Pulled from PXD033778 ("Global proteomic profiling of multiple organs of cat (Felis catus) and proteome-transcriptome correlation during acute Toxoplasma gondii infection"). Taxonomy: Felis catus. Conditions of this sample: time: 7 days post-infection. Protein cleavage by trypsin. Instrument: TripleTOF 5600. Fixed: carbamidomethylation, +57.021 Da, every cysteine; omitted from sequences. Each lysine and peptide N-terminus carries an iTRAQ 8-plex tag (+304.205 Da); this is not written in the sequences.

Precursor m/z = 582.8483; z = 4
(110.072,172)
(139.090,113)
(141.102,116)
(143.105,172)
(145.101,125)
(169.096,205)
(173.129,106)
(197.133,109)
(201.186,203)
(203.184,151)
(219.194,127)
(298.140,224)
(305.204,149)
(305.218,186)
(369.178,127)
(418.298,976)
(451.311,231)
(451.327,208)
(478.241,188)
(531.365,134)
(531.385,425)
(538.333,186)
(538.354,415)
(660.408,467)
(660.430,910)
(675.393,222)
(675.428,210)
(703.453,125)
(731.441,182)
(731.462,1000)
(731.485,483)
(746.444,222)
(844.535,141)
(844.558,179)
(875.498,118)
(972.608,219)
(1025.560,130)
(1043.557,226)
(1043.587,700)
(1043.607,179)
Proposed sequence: LLEALQLSLPAEAHSK
Chance of being right: 99%
PTMs: only the fixed ones
Elemental formula: C91[13C]14H178N26[15N]2O30
Monoisotopic mass: 2327.3674 Da
Precursor error: -1.4 ppm
Matched intensity: 59%
Bond coverage: 11 of 15
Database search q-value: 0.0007
Organism: Felis catus
Precursor neutral mass: 2327.364 Da
Stretches of unproven order: L7-L9, P10-A11, A13-H14
Peak assignments:
110.07	immonium H
141.10	int PA-CO
169.10	int PA
298.14	int PAE
369.18	int PAEA
418.30	b1
451.31	y1
531.39	b2
538.35	y2
660.43	b3
731.46	b4
746.44	y4
844.54	b5
875.50	y5
972.61	b6
1025.56	y7-H2O
1043.59	y7